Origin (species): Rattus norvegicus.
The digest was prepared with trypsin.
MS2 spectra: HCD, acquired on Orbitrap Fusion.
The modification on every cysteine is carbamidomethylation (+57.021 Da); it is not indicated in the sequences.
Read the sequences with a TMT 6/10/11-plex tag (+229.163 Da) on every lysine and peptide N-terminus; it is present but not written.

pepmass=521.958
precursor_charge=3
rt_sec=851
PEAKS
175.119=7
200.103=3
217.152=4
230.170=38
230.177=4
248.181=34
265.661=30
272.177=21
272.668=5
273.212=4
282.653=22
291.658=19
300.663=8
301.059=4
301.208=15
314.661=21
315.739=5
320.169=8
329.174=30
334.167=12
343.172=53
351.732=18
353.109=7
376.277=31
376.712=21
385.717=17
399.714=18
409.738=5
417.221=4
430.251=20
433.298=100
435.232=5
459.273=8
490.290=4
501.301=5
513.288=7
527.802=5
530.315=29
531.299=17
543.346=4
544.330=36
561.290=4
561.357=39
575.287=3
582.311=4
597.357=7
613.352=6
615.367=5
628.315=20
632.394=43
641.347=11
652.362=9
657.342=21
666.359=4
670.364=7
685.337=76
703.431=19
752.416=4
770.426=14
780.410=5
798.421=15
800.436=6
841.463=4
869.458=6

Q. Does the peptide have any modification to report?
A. Yes, the following: oxidation on M3.

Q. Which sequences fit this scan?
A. AEM(+15.99)NGLAAQGK
Chance of being right: 0.99

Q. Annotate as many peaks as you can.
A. 376.277 y1; 433.298 y2; 217.152 y2²⁺; 561.357 y3; 632.394 y4; 703.431 y5; 301.208 b1; 430.251 b2; 543.346 y3-H2O; 544.330 y3-NH3; 272.668 y3-NH3²⁺; 615.367 y4-NH3; 513.288 b3-CH4SO; 273.212 a1; 230.170 intact tag

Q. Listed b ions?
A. b1 and b2.